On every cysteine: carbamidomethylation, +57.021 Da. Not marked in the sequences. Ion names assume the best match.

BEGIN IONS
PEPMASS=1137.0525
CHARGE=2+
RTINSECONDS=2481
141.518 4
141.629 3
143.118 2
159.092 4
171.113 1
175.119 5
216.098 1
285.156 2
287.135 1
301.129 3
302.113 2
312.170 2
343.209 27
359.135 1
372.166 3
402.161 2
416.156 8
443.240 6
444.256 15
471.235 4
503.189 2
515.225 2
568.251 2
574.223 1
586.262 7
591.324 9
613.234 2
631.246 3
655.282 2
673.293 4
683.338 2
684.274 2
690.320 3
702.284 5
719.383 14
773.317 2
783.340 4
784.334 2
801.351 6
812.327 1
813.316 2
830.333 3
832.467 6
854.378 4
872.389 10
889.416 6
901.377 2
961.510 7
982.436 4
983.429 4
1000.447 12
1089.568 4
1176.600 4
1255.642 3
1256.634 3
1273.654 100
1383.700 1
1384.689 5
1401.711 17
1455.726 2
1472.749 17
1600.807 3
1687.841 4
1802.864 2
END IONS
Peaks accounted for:
| m/z | ion |
|---|---|
| 175.119 | y1 +R |
| 343.209 | y3 +PA |
| 444.256 | y4 +T |
| 591.324 | y5 +F |
| 719.383 | y6 +Q |
| 832.467 | y7 +I |
| 961.510 | y8 +E |
| 1089.568 | y9 +Q |
| 1176.600 | y10 +S |
| 1273.654 | y11 +P |
| 1401.711 | y12 +Q |
| 1472.749 | y13 +A |
| 1600.807 | y14 +Q |
| 1687.841 | y15 +S |
| 1802.864 | y16 +D |
| 171.113 | b2 +AV |
| 285.156 | b4 +GG |
| 471.235 | b5 +W |
| 586.262 | b6 +D |
| 673.293 | b7 +S |
| 801.351 | b8 +Q |
| 872.389 | b9 +A |
| 1000.447 | b10 +Q |
| 1255.642 | y11-H2O |
| 1256.634 | y11-NH3 |
| 1383.700 | y12-H2O |
| 1384.689 | y12-NH3 |
| 1455.726 | y13-NH3 |
| 568.251 | b6-H2O |
| 655.282 | b7-H2O |
| 783.340 | b8-H2O |
| 854.378 | b9-H2O |
| 982.436 | b10-H2O |
| 983.429 | b10-NH3 |
| 143.118 | a2 |
| 443.240 | a5 |
| 216.098 | internal SQ |
| 287.135 | internal SQA |
| 301.129 | internal GGW |
| 302.113 | internal WD |
| 359.135 | internal GWD |
| 402.161 | internal DSQA |
| 416.156 | internal GGWD |
| 683.338 | internal PSQEIQ |
| 159.092 | imm W |
Proposed sequence: AVGGWDSQAQPSQEIQFTPAR
Estimated confidence: almost certain
Modified residues: none
Chemical formula: C99H149N29O33
Mass error: +1.4 ppm
Matched intensity: 88%
Bonds covered: 17 of 20
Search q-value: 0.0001
Residues the ladder does not order: A1-V2, P19-A20

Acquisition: Digested with trypsin. MS/MS on Orbitrap Exploris 480, fragmentation by HCD.